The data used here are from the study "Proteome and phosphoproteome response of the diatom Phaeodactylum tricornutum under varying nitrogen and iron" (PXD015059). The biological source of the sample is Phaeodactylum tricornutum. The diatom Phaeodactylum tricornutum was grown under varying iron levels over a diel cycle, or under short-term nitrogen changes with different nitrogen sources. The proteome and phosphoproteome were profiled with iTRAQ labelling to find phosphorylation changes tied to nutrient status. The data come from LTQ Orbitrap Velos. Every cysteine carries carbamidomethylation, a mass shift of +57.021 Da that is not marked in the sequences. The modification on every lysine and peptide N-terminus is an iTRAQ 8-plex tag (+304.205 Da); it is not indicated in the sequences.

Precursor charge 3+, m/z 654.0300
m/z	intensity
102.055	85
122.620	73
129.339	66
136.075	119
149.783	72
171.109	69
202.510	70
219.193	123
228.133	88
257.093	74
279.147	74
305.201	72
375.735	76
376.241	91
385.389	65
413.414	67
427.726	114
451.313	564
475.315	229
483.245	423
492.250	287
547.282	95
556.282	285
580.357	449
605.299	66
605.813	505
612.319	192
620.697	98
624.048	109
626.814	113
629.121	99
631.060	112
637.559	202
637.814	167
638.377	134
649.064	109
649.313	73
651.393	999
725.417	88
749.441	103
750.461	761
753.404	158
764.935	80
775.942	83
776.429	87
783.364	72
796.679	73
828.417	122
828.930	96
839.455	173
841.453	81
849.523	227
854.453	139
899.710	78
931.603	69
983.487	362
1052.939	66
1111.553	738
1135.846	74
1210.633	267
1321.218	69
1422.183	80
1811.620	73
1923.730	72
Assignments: 451.31 is y1 | 580.36 is y2 | 651.39 is y3 | 750.46 is y4 | 375.74 is y4++ | 849.52 is y5 | 376.24 is b1 | 475.32 is b2 | 638.38 is b3 | 753.40 is b4 | 854.45 is b5 | 983.49 is b6 | 1111.55 is b7 | 1210.63 is b8 | 725.42 is a4 | 171.11 is internal VA | 228.13 is internal QV | 102.06 is E immonium | 136.08 is Y immonium
Peptide: AVYDTEQVVAEK
Chance of being right: 99%
Other possibilities: none in contention
Mods: only the fixed ones; Stretches of unproven order: none